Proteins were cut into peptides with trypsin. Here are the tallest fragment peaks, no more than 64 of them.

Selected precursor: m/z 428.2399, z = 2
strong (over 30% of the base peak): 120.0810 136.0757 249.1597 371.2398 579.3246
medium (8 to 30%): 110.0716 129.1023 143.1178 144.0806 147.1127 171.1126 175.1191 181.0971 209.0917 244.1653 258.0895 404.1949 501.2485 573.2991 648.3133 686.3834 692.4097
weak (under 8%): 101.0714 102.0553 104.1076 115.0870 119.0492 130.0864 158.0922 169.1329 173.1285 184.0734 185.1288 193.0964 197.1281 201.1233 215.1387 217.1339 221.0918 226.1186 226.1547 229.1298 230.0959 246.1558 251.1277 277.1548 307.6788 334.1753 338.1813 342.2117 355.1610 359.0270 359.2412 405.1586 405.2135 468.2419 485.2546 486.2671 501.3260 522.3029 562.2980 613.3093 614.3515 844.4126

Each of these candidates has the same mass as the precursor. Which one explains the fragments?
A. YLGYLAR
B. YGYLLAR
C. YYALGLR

A (YLGYLAR). The b and y ions that match come to 8 for A, 5 for B and 2 for C.

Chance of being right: 99%
Fragment annotation: imm. Y (136.0757); internal LG-CO (143.1178); y1-NH3 (158.0922); internal LG (171.1126); y1 (175.1191); internal LA (185.1288); internal GY-CO (193.0964); internal GY (221.0918); y2-NH3 (229.1298); y2 (246.1558); a2 (249.1597); b2 (277.1548); b3 (334.1753); y3-NH3 (342.2117); y3 (359.2412); internal GYLA (405.2135); y4 (522.3029); y5-NH3 (562.2980); y5 (579.3246); y6 (692.4097)